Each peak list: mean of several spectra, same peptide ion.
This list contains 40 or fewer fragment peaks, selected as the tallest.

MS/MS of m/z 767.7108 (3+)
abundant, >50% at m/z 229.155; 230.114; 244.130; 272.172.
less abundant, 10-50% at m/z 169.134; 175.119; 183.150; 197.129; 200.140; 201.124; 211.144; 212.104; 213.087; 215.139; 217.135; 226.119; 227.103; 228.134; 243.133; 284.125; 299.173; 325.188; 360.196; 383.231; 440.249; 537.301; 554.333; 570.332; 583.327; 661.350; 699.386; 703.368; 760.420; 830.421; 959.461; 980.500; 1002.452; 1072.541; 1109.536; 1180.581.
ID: DPSGSPFNSLVQLEMEQGIPR
Confidence: 90%
Formula: C99H157N27O34S; Calculated monoisotopic mass: 2300.1107 Da; Backbone bonds with an ion: 9 of 20; Protein match: Glutaminase 2 (glsA2, P0A6W0); Taxon: Escherichia coli
Annotation:
175.119 → y1
213.087 → b2
272.172 → y2
299.173 → int QGI
570.332 → y5
699.386 → y6
830.421 → y7
959.461 → y8
1002.452 → b10
1072.541 → y9

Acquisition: Sample species: Escherichia coli. Fragment ions were generated by HCD.